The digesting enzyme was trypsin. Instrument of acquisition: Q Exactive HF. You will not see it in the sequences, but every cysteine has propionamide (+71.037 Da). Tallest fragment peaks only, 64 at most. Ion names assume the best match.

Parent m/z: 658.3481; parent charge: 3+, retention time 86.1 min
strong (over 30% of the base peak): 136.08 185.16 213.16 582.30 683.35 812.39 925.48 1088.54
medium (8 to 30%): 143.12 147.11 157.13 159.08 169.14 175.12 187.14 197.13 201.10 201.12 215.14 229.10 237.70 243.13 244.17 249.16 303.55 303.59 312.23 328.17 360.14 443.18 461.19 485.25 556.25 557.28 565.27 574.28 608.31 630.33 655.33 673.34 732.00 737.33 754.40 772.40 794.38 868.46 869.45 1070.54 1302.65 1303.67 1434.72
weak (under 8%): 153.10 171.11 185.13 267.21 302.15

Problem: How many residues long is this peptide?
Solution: 16 amino acid residues.

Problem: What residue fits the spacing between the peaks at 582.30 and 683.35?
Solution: The gap comes to 101.05. The residue that fits is threonine (T), residue mass 101.05.

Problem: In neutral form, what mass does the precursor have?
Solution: With 1.00728 as the proton mass, (m/z − 1.00728) × 3 = 1972.022 Da.

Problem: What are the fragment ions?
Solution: y1 +R (175.12) | y3 +YF (485.25) | y3^2+ (243.13) | y4 +P (582.30) | y5 +T (683.35) | y6 +E (812.39) | y7 +L (925.48) | y8 +Y (1088.54) | y10 +TL (1302.65) | b2 +VI (213.16) | b3 +V (312.23) | b7 (772.40) | y4-NH3 (565.27) | y6-H2O (794.38) | y8-H2O (1070.54) | b7-H2O (754.40) | a2 (185.16) | int. VP-CO (169.14) | int. TL-CO (187.14) | int. VP (197.13) | int. PM-CO (201.10) | int. TL (215.14) | int. PM (229.10) | int. VPM (328.17) | int. PMM (360.14) | int. PMMT (461.19) | int. PMMTL (574.28) | int. PMMTLY (737.33) | immonium Y (136.08)

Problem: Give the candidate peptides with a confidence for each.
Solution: VIVPMMTLYLETPYFR
Match confidence: 99%

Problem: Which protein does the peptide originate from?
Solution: Serpin A3-7 (SERPINA3-7, A2I7N3), residues 236 to 251 (shared; other genes: 2).

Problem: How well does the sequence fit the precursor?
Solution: The error is +1.1 ppm, given a calculated m/z of 658.3473.

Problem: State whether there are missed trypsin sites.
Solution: None.

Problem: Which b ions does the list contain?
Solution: b2, b3 and b7.